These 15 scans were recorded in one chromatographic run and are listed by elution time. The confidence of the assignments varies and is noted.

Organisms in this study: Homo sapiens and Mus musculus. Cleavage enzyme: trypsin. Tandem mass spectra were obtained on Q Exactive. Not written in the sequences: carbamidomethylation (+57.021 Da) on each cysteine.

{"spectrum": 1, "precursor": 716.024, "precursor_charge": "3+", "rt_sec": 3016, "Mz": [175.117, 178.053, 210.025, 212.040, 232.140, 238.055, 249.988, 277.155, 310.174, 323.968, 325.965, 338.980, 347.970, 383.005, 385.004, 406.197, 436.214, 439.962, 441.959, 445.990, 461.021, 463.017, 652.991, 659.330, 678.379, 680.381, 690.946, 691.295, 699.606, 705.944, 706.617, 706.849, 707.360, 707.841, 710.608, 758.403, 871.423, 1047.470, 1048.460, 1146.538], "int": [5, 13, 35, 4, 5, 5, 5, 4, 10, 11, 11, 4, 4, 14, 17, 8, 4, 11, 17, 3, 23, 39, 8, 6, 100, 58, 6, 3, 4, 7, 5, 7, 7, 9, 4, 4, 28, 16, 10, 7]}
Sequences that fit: {"SRSGSSQELDVKPSASPQER selected as M+1": "weak"}
Fragment annotation: y(1) (175.117) | y(8) (871.423) | y(8)^2+ (436.214) | b(10) (1047.470) | b(11) (1146.538)

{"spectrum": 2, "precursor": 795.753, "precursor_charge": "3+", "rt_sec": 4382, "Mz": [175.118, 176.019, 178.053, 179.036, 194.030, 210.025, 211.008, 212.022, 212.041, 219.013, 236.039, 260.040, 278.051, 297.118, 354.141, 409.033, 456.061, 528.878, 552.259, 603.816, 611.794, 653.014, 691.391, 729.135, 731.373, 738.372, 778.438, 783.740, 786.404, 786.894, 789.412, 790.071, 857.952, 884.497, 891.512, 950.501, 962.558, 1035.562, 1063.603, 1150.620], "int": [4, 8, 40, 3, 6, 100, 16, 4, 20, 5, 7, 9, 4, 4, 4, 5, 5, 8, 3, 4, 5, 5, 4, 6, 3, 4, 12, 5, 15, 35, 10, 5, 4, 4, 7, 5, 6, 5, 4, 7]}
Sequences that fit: {"EGQGLGKHEQGLSTALSVEKTSK selected as M+1": "strong"}
Fragment annotation: y(6) (691.391) | y(7) (778.438) | y(8) (891.512) | y(9) (962.558) | y(10) (1063.603) | y(11) (1150.620) | y(15)^2+ (789.412) | y(16)^2+ (857.952) | y(18)^2+ (950.501) | y(20)^2+ (1035.562) | b(3)-18 (297.118) | b(4)-18 (354.141) | b(11)-18^2+ (552.259) | b(15)-18^2+ (738.372)

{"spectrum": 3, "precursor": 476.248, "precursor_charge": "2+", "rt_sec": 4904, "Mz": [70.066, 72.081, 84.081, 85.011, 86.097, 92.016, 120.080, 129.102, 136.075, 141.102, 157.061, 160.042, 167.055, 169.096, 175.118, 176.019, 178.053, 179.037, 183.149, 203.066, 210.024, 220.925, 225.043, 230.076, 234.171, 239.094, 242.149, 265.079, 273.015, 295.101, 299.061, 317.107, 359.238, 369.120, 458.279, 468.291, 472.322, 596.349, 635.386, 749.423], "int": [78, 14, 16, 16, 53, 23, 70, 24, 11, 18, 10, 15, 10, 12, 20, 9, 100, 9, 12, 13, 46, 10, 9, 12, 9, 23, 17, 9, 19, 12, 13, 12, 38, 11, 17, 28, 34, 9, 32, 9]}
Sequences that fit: {"SN(+0.98)NYLALR": "very strong"}
Fragment annotation: y(1) (175.118) | y(3) (359.238) | y(4) (472.322) | y(5) (635.386) | y(6) (749.423) | b(2) (203.066) | b(3) (317.107) | Imm-L/I (86.097) | Imm-Y (136.075)

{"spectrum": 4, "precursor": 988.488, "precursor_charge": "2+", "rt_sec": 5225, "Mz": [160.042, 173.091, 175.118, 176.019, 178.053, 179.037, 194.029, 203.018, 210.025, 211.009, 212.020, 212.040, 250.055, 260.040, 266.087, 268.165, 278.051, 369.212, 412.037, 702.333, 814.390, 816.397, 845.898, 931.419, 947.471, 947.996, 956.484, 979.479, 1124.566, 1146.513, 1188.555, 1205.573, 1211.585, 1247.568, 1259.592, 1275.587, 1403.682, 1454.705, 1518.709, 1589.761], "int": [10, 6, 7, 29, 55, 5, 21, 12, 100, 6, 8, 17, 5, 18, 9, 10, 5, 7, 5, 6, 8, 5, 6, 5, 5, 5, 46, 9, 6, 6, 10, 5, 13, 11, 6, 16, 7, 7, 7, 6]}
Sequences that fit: {"ATLTADKSSSTVYM(+15.99)ELSR": "strong"}
Fragment annotation: y(1) (175.118) | y(10) (1188.555) | y(11) (1275.587) | y(12) (1403.682) | y(13) (1518.709) | y(14) (1589.761) | y(15)^2+ (845.898) | b(2) (173.091) | y(11)-64 (1211.585) | y(13)-64 (1454.705) | b(3)-18 (268.165) | b(4)-18 (369.212) | precursor-64^2+ (956.484) | precursor-18^2+ (979.479)

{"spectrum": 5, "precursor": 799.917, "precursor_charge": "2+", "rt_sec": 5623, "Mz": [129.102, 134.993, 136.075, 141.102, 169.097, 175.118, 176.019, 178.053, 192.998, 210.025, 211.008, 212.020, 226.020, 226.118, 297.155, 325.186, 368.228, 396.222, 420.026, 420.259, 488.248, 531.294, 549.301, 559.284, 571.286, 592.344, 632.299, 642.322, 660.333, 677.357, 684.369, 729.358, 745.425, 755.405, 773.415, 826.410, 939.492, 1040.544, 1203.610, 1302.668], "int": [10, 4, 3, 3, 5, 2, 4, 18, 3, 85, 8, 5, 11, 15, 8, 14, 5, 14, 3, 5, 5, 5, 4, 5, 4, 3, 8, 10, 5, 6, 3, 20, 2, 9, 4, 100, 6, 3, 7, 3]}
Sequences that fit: {"APQVYTIPPPKEQM": "very strong"}
Fragment annotation: y(5) (632.299) | y(6) (729.358) | y(7) (826.410) | y(8) (939.492) | y(9) (1040.544) | y(10) (1203.610) | y(11) (1302.668) | b(2) (169.097) | b(3) (297.155) | b(4) (396.222) | b(5) (559.284) | b(6) (660.333) | b(7) (773.415) | b(6)-18 (642.322) | b(7)-18 (755.405) | a(2) (141.102) | a(4) (368.228) | a(5) (531.294) | a(7) (745.425) | PQ internal (226.118) | PQV internal (325.186) | PPPK internal (420.259) | PQVY internal (488.248) | PPPKE internal (549.301) | PPPKEQ internal (677.357) | Imm-Y (136.075)

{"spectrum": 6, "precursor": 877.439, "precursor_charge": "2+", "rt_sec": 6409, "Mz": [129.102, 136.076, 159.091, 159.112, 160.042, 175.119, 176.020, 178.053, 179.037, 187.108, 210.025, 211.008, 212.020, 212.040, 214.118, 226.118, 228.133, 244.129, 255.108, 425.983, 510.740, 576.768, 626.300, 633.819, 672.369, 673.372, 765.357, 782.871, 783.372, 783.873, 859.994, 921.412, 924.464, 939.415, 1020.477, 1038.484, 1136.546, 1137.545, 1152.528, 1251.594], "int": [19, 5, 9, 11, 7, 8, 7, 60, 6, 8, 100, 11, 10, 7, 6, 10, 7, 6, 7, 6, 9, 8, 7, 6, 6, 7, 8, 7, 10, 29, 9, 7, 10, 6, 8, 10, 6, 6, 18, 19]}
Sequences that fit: {"HVQN(+0.98)GLDSSVNVQGSVL": "moderate"}
Fragment annotation: b(7) (765.357) | b(9) (939.415) | b(10) (1038.484) | b(11) (1152.528) | b(11)^2+ (576.768) | b(12) (1251.594) | b(12)^2+ (626.300) | b(9)-18 (921.412) | b(10)-18 (1020.477) | b(10)-18^2+ (510.740)

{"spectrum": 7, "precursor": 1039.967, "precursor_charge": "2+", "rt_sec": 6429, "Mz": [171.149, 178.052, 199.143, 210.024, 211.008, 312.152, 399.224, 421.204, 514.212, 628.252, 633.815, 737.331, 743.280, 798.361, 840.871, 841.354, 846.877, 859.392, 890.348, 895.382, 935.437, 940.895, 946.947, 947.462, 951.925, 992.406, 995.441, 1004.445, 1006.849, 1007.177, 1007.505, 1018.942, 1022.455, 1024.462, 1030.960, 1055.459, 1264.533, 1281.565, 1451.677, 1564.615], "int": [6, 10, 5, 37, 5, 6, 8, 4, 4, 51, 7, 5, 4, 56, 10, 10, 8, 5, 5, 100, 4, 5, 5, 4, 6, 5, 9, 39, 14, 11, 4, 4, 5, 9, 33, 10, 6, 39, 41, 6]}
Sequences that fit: {"VVAEVYDQERFDNSDLSA with a sodium ion in place of a proton (+21.982 Da); the site is not settled": "strong"}
Fragment annotation: y(5) (514.212) | y(6) (628.252) | y(7) (743.280) | y(8) (890.348) | y(16)^2+ (940.895) | b(2) (199.143) | b(4) (399.224) | b(12) (1451.677) | b(15)^2+ (895.382) | b(16)^2+ (951.925) | b(17)^2+ (995.441) | y(13)-17 (1564.615) | a(2) (171.149) | precursor-18^2+ (1030.960)

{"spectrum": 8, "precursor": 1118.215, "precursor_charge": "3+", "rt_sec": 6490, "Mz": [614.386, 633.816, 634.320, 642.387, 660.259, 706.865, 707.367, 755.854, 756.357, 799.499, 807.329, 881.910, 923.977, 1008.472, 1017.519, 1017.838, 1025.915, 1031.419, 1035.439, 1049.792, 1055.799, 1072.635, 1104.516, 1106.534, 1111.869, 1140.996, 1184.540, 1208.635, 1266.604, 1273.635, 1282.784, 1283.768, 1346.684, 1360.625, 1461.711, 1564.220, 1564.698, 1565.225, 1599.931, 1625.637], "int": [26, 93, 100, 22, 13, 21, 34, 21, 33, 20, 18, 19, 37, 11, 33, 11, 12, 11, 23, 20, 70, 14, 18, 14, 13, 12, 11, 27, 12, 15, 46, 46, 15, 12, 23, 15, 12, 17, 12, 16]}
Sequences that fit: {"WDKDDFESEEEDVKSTQ(+0.98)PISSVGKPASVIK selected as M+1": "moderate", "WDKDDFESEEEDVKSTQPISSVGKPASVIK selected as M+2": "very weak"}
Deamidation and a 13C precursor both add about 1 Da.
Fragment annotation for the leading candidate: y(6) (614.386) | y(8) (799.499) | y(11) (1072.635) | y(13) (1282.784) | y(23)^2+ (1208.635) | y(25)^2+ (1346.684) | y(27)^2+ (1461.711) | b(5) (660.259) | b(6) (807.329) | b(17)^2+ (1035.439) | b(24)-18^2+ (1360.625) | precursor-18^3+ (1111.869)

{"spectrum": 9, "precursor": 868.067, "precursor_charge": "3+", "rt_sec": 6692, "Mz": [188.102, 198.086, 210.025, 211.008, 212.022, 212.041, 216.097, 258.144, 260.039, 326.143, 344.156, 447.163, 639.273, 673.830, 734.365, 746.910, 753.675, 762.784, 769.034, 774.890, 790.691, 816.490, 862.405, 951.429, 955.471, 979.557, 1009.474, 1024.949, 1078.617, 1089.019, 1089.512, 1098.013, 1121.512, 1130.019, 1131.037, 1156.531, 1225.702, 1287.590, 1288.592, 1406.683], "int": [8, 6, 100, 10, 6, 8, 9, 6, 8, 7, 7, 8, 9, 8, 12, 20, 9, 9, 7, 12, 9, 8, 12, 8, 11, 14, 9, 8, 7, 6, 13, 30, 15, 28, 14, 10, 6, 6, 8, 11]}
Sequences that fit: {"NTQPIM(+15.99)DTDGSYFVYSKLNVQK with a calcium ion in place of two protons (+37.947 Da) (unlocalised)": "weak"}
Fragment annotation: y(7) (816.490) | y(8) (979.557) | y(9) (1078.617) | y(10) (1225.702) | y(16)^2+ (951.429) | y(17)^2+ (1024.949) | y(19)^2+ (1130.019) | y(19)^3+ (753.675) | b(2) (216.097) | b(3) (344.156) | y(2)-17 (258.144) | y(19)-64^2+ (1098.013) | y(19)-17^2+ (1121.512) | b(2)-18 (198.086) | b(3)-18 (326.143) | a(2) (188.102)

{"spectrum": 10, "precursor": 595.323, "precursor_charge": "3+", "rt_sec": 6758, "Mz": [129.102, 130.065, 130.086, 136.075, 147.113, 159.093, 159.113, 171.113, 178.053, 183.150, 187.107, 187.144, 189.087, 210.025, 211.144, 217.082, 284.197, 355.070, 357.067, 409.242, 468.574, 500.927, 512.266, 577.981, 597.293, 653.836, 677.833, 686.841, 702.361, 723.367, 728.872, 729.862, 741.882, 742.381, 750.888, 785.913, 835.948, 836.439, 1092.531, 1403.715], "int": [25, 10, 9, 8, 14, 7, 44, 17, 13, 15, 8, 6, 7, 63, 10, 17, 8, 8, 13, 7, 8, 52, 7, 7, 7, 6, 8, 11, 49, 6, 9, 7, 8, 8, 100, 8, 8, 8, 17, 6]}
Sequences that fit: {"LGLPPLTPEQQEALQK and a sodium ion in place of a proton (+21.982 Da), position not fixed by the fragments": "strong"}
Fragment annotation: y(1) (147.113) | y(9) (1092.531) | y(10)^2+ (597.293) | y(11)^2+ (653.836) | y(12) (1403.715) | y(12)^2+ (702.361) | y(13)^2+ (750.888) | y(13)^3+ (500.927) | y(15)^2+ (835.948) | b(2) (171.113) | b(3) (284.197) | y(1)-18 (129.102) | y(1)-17 (130.086) | y(13)-18^2+ (741.882) | y(13)-17^2+ (742.381) | PPLT internal (409.242)

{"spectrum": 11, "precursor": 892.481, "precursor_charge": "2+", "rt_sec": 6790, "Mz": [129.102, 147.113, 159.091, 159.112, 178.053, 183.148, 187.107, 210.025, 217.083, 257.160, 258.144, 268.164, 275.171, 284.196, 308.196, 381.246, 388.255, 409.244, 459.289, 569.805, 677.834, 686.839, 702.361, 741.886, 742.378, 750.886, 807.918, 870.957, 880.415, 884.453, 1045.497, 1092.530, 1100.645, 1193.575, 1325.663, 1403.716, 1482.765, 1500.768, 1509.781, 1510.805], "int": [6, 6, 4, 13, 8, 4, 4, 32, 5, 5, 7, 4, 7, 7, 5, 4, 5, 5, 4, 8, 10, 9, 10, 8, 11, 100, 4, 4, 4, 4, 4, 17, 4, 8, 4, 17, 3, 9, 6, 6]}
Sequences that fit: {"LGLPPLTPEQQEALQK, carrying a sodium ion in place of a proton (+21.982 Da) at an undetermined site": "strong"}
Fragment annotation: y(1) (147.113) | y(2) (275.171) | y(3) (388.255) | y(4) (459.289) | y(9) (1092.530) | y(10) (1193.575) | y(12) (1403.716) | y(12)^2+ (702.361) | y(13) (1500.768) | y(13)^2+ (750.886) | b(3) (284.196) | b(4) (381.246) | b(12) (1325.663) | b(14) (1509.781) | y(1)-18 (129.102) | y(2)-18 (257.160) | y(2)-17 (258.144) | y(13)-18 (1482.765) | y(13)-18^2+ (741.886) | y(13)-17^2+ (742.378) | GLP internal (268.164) | LPP internal (308.196) | PPLT internal (409.244)

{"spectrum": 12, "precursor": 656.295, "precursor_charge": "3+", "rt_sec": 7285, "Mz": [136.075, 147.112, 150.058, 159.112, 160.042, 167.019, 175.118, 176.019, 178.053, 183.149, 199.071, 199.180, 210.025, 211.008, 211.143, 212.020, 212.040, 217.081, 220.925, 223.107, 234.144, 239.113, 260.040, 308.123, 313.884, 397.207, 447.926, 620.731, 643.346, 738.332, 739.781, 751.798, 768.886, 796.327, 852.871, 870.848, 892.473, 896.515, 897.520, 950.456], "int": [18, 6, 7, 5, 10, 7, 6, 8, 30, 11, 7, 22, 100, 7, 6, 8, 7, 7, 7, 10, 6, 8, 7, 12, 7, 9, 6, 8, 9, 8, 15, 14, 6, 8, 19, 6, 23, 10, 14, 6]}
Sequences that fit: {"N(+0.98)TQPIMDTDGSYFVYSK": "strong"}
Fragment annotation: y(1) (147.112) | y(2) (234.144) | y(3) (397.207) | y(5) (643.346) | y(8) (950.456) | b(2) (217.081) | b(2)-18 (199.071) | Imm-Y (136.075)

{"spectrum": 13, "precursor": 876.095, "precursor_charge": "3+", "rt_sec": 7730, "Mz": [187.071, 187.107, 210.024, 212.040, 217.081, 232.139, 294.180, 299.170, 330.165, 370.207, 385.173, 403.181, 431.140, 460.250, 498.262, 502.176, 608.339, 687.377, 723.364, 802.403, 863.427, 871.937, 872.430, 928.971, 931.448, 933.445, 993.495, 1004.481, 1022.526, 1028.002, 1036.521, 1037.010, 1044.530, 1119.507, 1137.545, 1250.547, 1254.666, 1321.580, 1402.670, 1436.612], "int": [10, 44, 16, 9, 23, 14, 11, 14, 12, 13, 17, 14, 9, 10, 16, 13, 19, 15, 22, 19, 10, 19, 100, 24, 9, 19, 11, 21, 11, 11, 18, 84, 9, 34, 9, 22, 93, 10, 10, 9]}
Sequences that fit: {"LIIHGCTPEDIKTYTCDAKDFK selected as M+1": "weak"}
Fragment annotation: y(2) (294.180) | y(5) (608.339) | y(6) (723.364) | b(15)^2+ (871.937) | b(15)-17^2+ (863.427)

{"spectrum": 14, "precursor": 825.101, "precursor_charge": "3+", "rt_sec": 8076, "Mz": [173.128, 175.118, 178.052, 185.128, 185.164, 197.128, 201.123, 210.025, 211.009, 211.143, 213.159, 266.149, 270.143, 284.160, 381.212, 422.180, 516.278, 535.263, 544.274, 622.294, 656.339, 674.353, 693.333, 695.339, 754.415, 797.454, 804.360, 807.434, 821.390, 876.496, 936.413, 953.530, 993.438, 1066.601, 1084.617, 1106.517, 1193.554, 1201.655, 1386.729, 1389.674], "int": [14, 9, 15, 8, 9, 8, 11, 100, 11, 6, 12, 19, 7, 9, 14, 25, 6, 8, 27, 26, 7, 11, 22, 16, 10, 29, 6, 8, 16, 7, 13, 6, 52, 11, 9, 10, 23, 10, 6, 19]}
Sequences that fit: {"VLMTQTPLSLPVSLGDQASISCR": "very strong"}
Fragment annotation: y(1) (175.118) | y(3) (422.180) | y(4) (535.263) | y(5) (622.294) | y(6) (693.333) | y(7) (821.390) | y(8) (936.413) | y(9) (993.438) | y(10) (1106.517) | y(11) (1193.554) | y(13) (1389.674) | y(13)^2+ (695.339) | b(2) (213.159) | b(6) (674.353) | y(7)-17 (804.360) | b(6)-18 (656.339) | b(10)-18 (1066.601) | a(2) (185.164) | LS-28 internal (173.128) | PV internal (197.128) | LS internal (201.123) | PL internal (211.143) | PVS-18 internal (266.149) | PVS internal (284.160)

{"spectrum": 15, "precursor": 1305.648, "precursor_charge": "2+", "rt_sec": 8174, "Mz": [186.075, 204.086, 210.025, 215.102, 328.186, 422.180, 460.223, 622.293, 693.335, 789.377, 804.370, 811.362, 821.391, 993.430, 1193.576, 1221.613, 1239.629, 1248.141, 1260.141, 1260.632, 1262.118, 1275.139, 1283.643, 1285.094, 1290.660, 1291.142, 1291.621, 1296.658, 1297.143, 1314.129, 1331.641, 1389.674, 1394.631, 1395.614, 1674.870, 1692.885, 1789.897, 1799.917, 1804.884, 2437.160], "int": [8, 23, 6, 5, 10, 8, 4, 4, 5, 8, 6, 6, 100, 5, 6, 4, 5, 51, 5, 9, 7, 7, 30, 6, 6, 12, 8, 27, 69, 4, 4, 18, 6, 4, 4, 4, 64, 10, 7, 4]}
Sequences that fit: unknown